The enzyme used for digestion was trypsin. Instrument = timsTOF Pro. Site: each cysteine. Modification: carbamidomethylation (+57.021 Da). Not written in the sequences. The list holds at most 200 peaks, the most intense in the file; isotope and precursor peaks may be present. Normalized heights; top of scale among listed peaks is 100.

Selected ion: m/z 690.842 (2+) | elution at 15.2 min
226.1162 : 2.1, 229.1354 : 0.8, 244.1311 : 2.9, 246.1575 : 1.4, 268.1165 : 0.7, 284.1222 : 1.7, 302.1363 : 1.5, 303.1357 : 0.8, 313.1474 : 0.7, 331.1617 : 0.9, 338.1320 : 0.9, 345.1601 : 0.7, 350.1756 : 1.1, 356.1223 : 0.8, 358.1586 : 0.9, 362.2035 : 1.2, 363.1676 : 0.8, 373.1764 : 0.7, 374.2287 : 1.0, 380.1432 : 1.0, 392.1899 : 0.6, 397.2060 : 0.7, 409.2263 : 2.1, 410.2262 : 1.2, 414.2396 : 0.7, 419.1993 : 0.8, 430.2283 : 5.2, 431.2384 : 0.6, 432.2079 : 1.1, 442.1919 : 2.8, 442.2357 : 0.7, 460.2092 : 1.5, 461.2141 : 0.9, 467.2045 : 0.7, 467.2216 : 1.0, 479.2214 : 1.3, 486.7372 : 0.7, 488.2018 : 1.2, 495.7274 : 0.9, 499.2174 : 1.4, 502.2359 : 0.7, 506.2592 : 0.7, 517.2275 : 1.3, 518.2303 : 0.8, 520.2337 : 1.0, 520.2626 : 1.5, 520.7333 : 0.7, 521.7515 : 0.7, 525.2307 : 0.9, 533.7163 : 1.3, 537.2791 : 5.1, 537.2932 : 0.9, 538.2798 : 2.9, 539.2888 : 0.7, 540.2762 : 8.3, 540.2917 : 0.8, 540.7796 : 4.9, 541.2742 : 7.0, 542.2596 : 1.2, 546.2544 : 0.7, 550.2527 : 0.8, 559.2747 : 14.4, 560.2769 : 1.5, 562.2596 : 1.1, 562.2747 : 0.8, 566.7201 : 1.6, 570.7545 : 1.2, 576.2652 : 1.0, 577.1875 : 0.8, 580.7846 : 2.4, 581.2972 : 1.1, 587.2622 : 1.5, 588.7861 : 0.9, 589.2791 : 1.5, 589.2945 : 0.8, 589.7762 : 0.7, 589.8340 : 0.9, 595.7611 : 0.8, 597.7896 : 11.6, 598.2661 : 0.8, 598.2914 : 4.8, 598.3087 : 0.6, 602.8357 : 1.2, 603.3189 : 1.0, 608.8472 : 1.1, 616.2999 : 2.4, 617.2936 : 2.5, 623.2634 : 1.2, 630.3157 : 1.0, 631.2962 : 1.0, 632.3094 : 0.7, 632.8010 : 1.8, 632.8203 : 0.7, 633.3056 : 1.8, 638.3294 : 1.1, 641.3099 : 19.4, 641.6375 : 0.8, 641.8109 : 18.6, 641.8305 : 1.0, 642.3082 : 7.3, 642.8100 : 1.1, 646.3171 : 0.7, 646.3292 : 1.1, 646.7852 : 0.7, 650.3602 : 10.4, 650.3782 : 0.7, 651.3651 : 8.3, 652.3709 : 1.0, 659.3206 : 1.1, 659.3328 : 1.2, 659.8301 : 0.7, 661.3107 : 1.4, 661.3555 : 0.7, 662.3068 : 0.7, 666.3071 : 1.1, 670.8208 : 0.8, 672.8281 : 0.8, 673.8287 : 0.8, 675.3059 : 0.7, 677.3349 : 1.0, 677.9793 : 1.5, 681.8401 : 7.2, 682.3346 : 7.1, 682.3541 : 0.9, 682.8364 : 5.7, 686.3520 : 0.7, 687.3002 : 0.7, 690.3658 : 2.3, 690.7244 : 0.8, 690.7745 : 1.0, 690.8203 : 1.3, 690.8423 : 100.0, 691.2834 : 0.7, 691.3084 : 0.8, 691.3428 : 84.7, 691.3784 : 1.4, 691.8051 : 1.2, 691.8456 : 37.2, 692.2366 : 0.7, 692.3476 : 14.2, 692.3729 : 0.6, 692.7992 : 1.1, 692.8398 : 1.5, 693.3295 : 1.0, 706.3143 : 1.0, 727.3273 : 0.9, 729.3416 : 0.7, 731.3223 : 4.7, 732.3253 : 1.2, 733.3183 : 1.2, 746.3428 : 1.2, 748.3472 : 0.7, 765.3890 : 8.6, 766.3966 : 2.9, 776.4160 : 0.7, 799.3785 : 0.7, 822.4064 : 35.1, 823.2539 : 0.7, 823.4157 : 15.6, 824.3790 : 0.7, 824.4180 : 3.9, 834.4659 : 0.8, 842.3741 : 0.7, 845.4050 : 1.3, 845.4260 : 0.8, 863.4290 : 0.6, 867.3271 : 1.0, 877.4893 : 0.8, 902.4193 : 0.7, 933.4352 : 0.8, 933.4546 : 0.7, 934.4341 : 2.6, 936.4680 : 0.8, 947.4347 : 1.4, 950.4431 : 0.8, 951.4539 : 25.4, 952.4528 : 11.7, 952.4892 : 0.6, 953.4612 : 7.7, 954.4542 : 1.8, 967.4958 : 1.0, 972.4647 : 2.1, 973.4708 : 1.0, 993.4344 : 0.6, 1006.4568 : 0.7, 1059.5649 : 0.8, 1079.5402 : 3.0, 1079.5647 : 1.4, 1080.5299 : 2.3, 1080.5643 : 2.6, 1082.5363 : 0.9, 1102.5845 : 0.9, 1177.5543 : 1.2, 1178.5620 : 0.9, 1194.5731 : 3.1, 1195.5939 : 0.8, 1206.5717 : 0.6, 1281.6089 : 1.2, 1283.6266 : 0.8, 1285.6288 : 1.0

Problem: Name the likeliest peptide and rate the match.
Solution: VSDKEGDIQYAR [99%]

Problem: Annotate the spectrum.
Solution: 244.13 is int DK, 246.16 is y2, 284.12 is b3-18, 302.14 is b3, 331.16 is int SDK, 363.17 is int QYA, 392.19 is y3-17, 409.23 is y3, 410.23 is y3 isotope, 430.23 is b4, 467.22 is y8-18^2+, 486.74 is b9^2+, 537.28 is y4, 538.28 is y4 isotope, 540.28 is y9^2+, 540.78 is y9^2+ isotope, 559.27 is b5, 560.28 is b5 isotope, 588.79 is y10-18^2+, 589.28 is y10-17^2+, 589.78 is y10-17^2+ isotope, 597.79 is y10^2+, 598.29 is y10^2+ isotope, 616.30 is b6, 632.31 is y11-18^2+, 632.80 is y11-17^2+, 633.31 is y11-17^2+ isotope, 641.31 is y11^2+, 641.81 is y11^2+ isotope, 642.31 is y11^2+ 2nd isotope, 642.81 is y11^2+ 3rd isotope, 650.36 is y5, 651.37 is y5 isotope, 652.37 is y5 2nd isotope, 681.84 is precursor-18^2+, 690.84 is precursor^2+, 691.34 is precursor^2+ isotope, 691.85 is precursor^2+ 2nd isotope, 692.35 is precursor^2+ 3rd isotope, 731.32 is b7, 732.33 is b7 isotope, 765.39 is y6, 766.40 is y6 isotope, 822.41 is y7, 823.42 is y7 isotope, 824.42 is y7 2nd isotope, 933.44 is y8-18, 934.43 is y8-17, 951.45 is y8, 952.45 is y8 isotope, 953.46 is y8 2nd isotope, 972.46 is b9, 973.47 is b9 isotope, 1079.54 is y9, 1177.55 is y10-17, 1178.56 is y10-17 isotope, 1194.57 is y10, 1206.57 is b11, 1281.61 is y11

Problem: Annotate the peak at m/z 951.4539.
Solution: m/z: 951.4539 | Ion: y8 | Description: the last 8 residues (EGDIQYAR), charge 1+